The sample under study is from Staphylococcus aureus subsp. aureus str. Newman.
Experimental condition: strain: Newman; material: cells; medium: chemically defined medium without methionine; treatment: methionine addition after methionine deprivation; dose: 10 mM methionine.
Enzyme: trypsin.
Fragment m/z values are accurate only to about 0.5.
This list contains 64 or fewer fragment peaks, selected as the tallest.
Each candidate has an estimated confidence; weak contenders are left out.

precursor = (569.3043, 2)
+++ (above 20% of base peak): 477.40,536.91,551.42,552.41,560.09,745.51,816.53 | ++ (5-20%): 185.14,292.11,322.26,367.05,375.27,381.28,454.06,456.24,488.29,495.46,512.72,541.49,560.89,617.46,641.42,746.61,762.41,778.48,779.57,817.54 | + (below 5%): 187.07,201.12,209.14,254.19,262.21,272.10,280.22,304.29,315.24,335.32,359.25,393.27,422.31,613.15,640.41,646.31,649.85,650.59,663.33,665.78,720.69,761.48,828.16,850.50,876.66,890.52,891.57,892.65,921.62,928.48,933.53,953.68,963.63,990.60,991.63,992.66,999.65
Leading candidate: LAHAQEEAIR, probability 99%
Calculated monoisotopic mass: 1136.5938 Da
Intensity explained: 52%
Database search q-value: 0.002
Taxon: Staphylococcus aureus
Residues whose order the peaks leave open: none
Assignments: 359.25 y3 | 488.29 y4 | 617.46 y5 | 745.51 y6 | 816.53 y7 | 953.68 y8 | 477.40 y8++ | 512.72 y9++ | 185.14 b2 | 322.26 b3 | 393.27 b4 | 650.59 b6 | 850.50 b8 | 963.63 b9 | 304.29 b3-H2O | 375.27 b4-H2O | 761.48 b7-H2O | 762.41 b7-NH3 | 560.09 parent-H2O++ | 746.61 y6 M+1 | 817.54 y7 M+1